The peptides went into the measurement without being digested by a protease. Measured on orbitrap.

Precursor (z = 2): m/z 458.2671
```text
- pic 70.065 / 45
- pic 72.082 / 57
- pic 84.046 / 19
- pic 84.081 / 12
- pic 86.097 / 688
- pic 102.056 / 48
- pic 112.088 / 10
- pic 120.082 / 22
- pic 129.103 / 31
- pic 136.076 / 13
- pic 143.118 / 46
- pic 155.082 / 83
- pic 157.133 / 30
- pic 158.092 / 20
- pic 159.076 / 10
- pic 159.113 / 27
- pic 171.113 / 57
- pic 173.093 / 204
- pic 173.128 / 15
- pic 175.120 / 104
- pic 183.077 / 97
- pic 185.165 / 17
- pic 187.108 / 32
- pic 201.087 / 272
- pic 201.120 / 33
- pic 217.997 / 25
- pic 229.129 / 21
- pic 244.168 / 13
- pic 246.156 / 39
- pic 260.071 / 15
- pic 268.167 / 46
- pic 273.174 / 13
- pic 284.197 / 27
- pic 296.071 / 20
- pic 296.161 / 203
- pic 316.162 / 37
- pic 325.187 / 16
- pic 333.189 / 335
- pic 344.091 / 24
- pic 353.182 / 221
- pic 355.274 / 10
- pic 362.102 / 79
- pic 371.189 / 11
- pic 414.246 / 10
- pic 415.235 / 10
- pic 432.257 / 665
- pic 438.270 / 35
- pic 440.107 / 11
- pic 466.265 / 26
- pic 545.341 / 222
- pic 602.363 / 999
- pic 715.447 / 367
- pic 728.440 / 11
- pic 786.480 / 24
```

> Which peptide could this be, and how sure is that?
EALGLVSAR
Assignment confidence: 0.99
Alternative assignments: none

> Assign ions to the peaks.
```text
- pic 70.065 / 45 [unknown]
- pic 72.082 / 57 [immonium V]
- pic 84.046 / 19 [immonium E-H2O]
- pic 84.081 / 12 [unknown]
- pic 86.097 / 688 [immonium L/I]
- pic 102.056 / 48 [a1]
- pic 112.088 / 10 [immonium R-NH3]
- pic 120.082 / 22 [unknown]
- pic 129.103 / 31 [unknown]
- pic 136.076 / 13 [unknown]
- pic 143.118 / 46 [internal-LG-CO]
- pic 155.082 / 83 [unknown]
- pic 157.133 / 30 [unknown]
- pic 158.092 / 20 [y1-NH3]
- pic 159.076 / 10 [internal-SA]
- pic 159.113 / 27 [internal-VS-CO]
- pic 171.113 / 57 [internal-LG]
- pic 173.093 / 204 [a2]
- pic 173.128 / 15 [unknown]
- pic 175.120 / 104 [y1]
- pic 183.077 / 97 [b2-H2O]
- pic 185.165 / 17 [unknown]
- pic 187.108 / 32 [internal-VS]
- pic 201.087 / 272 [b2]
- pic 201.120 / 33 [unknown]
- pic 217.997 / 25 [unknown]
- pic 229.129 / 21 [y2-NH3]
- pic 244.168 / 13 [unknown]
- pic 246.156 / 39 [y2]
- pic 260.071 / 15 [unknown]
- pic 268.167 / 46 [unknown]
- pic 273.174 / 13 [y5++]
- pic 284.197 / 27 [internal-LGL]
- pic 296.071 / 20 [unknown]
- pic 296.161 / 203 [b3-H2O]
- pic 316.162 / 37 [y3-NH3]
- pic 325.187 / 16 [unknown]
- pic 333.189 / 335 [y3]
- pic 344.091 / 24 [unknown]
- pic 353.182 / 221 [b4-H2O]
- pic 355.274 / 10 [unknown]
- pic 362.102 / 79 [unknown]
- pic 371.189 / 11 [b4]
- pic 414.246 / 10 [y4-H2O]
- pic 415.235 / 10 [y4-NH3]
- pic 432.257 / 665 [y4]
- pic 438.270 / 35 [unknown]
- pic 440.107 / 11 [unknown]
- pic 466.265 / 26 [b5-H2O]
- pic 545.341 / 222 [y5]
- pic 602.363 / 999 [y6]
- pic 715.447 / 367 [y7]
- pic 728.440 / 11 [unknown]
- pic 786.480 / 24 [y8]
```

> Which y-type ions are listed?
y1, y2, y3, y4, y5, y6, y7 and y8.

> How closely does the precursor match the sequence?
Using the theoretical m/z of 458.2665, one obtains an error of +1.2 ppm.

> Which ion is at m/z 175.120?
The signal at m/z 175.120 corresponds to y1, namely the last residue (R), charge 1+.